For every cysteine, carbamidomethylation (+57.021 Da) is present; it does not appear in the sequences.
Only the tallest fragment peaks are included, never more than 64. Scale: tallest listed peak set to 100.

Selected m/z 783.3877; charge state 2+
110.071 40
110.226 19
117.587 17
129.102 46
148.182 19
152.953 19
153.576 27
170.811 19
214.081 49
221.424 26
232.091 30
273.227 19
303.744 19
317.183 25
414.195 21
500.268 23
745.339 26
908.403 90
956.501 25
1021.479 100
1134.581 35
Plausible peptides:
1. SSGLSILYTSHNMR (fairly high)
Modified residues: none
Molecular formula: C66H108N20O22S
Calculated mass: 1564.7668 Da
Precursor mass error: -3.8 ppm
Explained intensity: 57%
Bonds covered: 5 of 13
From protein: ABC-type transport system, ATP-binding component (NITMOv2_3673, A0A0K2GGH9)
Location: 183-196
Precursor neutral mass: 1564.761 Da
Order taken from the database: S1-G3, L4-S5, T9-R14
Peaks accounted for:
- H immonium, 110.071
- b3-H2O, 214.081
- b3, 232.091
- b5-H2O, 414.195
- y6, 745.339
- y7, 908.403
- y8, 1021.479
- y9, 1134.581

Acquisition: The sample analysed here came from Nitrospira moscoviensis. The sample: run type: fraction series; strain: M-1; genome: NZ_CP011801.1; material: cells; medium: NOB mineral salts medium with nitrite; setting: membrane bioreactor, steady state; extract: soluble protein fraction, high pH reversed-phase fractionated; fraction: high pH fraction 6. The protease used was trypsin. Instrument used: Q Exactive.